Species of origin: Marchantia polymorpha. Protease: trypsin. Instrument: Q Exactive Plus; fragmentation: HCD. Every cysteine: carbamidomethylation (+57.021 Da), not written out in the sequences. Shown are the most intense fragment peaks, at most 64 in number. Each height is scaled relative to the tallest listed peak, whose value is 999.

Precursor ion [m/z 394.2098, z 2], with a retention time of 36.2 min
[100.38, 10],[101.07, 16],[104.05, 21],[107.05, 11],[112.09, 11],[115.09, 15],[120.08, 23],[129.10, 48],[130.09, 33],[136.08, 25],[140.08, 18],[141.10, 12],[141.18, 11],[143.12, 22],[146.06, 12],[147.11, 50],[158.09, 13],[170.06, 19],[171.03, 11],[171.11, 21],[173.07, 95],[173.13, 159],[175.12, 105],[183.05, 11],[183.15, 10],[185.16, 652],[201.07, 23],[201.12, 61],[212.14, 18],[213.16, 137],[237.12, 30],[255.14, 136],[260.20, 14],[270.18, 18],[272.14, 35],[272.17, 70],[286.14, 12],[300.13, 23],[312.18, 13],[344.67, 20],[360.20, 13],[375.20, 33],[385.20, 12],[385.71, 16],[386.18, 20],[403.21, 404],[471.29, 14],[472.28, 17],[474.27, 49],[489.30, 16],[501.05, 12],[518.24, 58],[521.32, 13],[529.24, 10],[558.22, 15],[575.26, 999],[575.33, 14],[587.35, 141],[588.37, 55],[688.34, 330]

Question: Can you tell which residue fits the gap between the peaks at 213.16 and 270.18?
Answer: Between the peaks lies a gap of 57.02, matching glycine (G), for which the residue mass is 57.02.

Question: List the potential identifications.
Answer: VLGDMPR (confident)

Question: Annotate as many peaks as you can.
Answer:
y1	175.12
y2	272.17
y3	403.21
y4	518.24
y5	575.26
y6	688.34
y6^2	344.67
b2	213.16
b3	270.18
b4	385.20
y1-NH3	158.09
y2-NH3	255.14
y3-NH3	386.18
a2	185.16
LG-CO internal	143.12
LG internal	171.11
LGD internal	286.14
M immonium	104.05
R-NH3 immonium	112.09

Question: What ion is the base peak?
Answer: You are looking at y5 at m/z 575.26, which corresponds to the last 5 residues (GDMPR), charge 1+.

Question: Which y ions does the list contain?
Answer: y1, y2, y3, y4, y5 and y6.

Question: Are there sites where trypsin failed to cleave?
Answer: Missed cleavages: none.

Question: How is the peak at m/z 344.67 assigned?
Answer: Ion y6^2 is the peak at m/z 344.67: the last 6 residues (LGDMPR), charge 2+.